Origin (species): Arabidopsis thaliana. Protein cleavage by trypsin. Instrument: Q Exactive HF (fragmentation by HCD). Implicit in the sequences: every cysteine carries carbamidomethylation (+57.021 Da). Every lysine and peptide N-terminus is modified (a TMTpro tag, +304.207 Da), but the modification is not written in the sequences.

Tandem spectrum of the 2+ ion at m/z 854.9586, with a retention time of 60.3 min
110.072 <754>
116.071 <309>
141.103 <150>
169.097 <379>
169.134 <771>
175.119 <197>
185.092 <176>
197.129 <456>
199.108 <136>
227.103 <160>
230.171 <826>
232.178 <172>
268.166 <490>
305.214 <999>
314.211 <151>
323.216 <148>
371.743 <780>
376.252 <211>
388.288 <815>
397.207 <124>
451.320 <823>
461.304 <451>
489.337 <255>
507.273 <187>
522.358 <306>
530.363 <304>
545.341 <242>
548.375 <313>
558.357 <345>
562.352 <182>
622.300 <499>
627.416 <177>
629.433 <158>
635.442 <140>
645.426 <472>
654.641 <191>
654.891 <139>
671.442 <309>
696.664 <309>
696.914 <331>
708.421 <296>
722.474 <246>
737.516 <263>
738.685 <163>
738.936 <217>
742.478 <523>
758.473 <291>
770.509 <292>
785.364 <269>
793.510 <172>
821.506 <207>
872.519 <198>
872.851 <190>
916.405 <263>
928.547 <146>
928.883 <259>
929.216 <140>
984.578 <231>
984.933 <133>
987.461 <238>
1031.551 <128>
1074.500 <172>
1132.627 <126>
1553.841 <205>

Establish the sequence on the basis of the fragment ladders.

The precursor appears at m/z 854.9586 with charge 2+; its neutral mass is 1707.903 Da.

From the C-terminus, the y series, with water plus one proton (19.018) as its origin:
y1 451.320: +432.302 = K(+304.21)
y2 522.358: +71.038 = A
y3 635.442: +113.084 = L/I
y4 722.474: +87.032 = S
y5 793.510: +71.036 = A
Gap between the last y ion and the whole peptide (MH+): 915.40 = a stretch that the mass alone does not identify

b fragments, read from the N-terminus, starting with one proton (1.007):
b2 507.273: +506.266 = possibly A + M, or D + S, after taking off the terminal +304.21
b3 622.300: +115.027 = D
b4 785.364: +163.064 = Y
b5 916.405: +131.041 = M

Sequence with mass gaps: <gap 506.266>DYMASLAK. L stands for leucine or isoleucine, which have the same mass.

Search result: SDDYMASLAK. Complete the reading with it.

Gap 506.266 -> [TMTpro]-SD (506.266)
Total: 1707.900 Da calculated, 1707.903 Da from the precursor.

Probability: 99%
Peak assignments:
451.320 y1 +K
522.358 y2 +A
635.442 y3 +L
722.474 y4 +S
793.510 y5 +A
507.273 b2 +SD
622.300 b3 +D
785.364 b4 +Y
916.405 b5 +M
305.214 cleaved tag